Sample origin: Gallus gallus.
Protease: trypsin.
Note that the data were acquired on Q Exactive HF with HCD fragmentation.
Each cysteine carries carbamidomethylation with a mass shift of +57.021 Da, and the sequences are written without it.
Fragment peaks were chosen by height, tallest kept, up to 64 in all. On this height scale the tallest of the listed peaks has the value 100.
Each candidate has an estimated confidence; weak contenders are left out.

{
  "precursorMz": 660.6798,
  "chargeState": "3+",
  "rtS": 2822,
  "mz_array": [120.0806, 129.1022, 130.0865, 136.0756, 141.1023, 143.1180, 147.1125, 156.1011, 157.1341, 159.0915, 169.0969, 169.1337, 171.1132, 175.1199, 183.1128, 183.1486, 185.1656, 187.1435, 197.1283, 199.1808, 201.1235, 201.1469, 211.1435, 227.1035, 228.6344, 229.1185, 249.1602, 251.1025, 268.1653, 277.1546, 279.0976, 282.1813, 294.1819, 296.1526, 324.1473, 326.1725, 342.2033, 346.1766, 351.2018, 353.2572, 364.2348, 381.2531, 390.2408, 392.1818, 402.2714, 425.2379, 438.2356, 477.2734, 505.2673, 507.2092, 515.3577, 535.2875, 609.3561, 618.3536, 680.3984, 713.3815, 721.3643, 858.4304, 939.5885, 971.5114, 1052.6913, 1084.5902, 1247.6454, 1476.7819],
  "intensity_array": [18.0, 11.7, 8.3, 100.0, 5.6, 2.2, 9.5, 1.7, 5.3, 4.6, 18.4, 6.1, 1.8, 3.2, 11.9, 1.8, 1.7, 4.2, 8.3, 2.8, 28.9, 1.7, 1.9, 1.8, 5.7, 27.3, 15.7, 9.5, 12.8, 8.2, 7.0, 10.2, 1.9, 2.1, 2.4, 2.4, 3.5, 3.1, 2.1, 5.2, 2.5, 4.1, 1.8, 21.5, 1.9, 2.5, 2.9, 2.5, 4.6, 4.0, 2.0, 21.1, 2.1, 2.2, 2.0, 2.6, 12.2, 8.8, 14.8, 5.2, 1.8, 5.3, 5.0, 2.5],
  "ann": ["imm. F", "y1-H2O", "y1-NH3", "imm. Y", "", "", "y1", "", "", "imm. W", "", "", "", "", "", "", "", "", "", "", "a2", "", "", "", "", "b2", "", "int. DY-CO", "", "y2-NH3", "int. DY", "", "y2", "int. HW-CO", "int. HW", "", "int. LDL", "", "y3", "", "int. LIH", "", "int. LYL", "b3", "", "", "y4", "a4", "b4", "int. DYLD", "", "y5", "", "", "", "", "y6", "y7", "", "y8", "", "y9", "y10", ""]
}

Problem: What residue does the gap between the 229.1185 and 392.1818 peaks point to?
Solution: The spacing comes out at 163.0633. That corresponds to tyrosine (Y), residue mass 163.0633.

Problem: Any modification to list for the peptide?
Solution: No, there is none to report.

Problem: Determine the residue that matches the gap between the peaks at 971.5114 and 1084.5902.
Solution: Gap 113.0788: leucine or isoleucine (L/I), residue mass 113.0841.

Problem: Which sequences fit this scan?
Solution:
- LDYLDLYLIHWPSGFK	near certain

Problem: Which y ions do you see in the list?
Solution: y1, y2, y3, y4, y5, y6, y7, y8, y9 and y10.

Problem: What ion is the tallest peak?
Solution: Identity of m/z 136.0756: imm. Y - the immonium ion of tyrosine.

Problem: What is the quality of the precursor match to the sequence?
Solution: Calculated m/z 660.6804 implies an error of -0.9 ppm.